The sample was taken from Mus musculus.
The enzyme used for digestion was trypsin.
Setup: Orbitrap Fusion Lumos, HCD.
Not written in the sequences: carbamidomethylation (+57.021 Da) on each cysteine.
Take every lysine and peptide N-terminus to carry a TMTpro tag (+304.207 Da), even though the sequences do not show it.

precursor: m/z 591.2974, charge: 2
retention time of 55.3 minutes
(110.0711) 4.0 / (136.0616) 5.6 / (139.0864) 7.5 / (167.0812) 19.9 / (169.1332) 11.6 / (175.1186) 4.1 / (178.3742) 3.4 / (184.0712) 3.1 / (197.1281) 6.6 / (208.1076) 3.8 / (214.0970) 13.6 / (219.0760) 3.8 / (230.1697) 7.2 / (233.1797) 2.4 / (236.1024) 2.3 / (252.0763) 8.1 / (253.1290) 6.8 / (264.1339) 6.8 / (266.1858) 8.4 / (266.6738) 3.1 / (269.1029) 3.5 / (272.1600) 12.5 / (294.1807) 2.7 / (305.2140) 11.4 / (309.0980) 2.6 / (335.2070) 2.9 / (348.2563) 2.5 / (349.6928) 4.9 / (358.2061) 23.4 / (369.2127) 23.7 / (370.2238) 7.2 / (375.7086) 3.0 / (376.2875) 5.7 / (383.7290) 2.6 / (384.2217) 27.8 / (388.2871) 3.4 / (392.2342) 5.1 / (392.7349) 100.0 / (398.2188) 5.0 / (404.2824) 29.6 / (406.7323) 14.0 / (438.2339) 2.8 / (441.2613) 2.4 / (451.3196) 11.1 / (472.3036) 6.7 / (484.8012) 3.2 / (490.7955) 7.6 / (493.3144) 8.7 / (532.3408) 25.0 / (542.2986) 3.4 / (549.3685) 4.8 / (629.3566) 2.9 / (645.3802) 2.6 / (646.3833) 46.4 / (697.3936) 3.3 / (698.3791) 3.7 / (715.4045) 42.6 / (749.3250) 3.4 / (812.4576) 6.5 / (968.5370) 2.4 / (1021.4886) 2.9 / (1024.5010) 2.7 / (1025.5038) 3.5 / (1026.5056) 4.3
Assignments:
mz,ion
272.1600,y3
369.2127,y4
404.2824,b1
532.3408,b2
646.3833,b3
438.2339,y5-H3PO4
629.3566,b3-NH3
715.4045,b4-H3PO4
812.4576,b5-H3PO4
376.2875,a1
294.1807,int(PPV)
305.2140,whole tag
Sequence: VQNS[Phospho]PPVG, 99%
PTMs: phosphorylation on S4; Cleavages seen: 5 of 7; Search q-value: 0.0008; From protein: Transforming acidic coiled-coil-containing protein 2 (Tacc2, Q9JJG0); Protein positions: 416-423; Observed mass: 1180.580 Da